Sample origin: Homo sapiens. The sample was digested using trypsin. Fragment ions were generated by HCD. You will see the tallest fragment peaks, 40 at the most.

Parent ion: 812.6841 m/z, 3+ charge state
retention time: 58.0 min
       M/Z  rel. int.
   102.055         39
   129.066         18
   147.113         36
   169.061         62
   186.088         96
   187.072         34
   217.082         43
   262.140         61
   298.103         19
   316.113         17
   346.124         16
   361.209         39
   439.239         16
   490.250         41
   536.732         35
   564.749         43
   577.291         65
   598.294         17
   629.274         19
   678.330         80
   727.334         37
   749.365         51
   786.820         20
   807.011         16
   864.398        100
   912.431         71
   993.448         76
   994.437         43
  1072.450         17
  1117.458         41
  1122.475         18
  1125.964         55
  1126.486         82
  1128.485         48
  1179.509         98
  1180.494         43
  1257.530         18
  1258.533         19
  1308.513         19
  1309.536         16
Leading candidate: GQPRSQEESEEGEEDATSEVDK, probability 0.99
Calculated mass: 2435.0208 Da
Matched intensity: 84%
Cleavages seen: 15 of 21
Species: Homo sapiens
Measured neutral mass: 2435.030 Da
Order taken from the database: G1-Q2, P3-R4, S5-E8, S9-E10
Labelled peaks: 102.055 is immonium E, 147.113 is y1, 169.061 is b2-NH3, 186.088 is b2, 187.072 is EG internal, 217.082 is ES internal, 262.140 is y2, 298.103 is EEG-H2O internal, 316.113 is EEG internal, 346.124 is EES internal, 361.209 is y3, 439.239 is b4, 490.250 is y4, 564.749 is b10 2+, 577.291 is y5, 598.294 is PRSQE internal, 629.274 is b11 2+, 678.330 is y6, 727.334 is PRSQEE internal, 749.365 is y7, 786.820 is b14 2+, 807.011 is precursor-NH3 3+, 864.398 is y8, 912.431 is b8, 993.448 is y9, 1117.458 is y20-NH3 2+, 1122.475 is y10, 1125.964 is y20 2+, 1128.485 is b10, 1179.509 is y11, 1257.530 is b11, 1258.533 is b11 isotope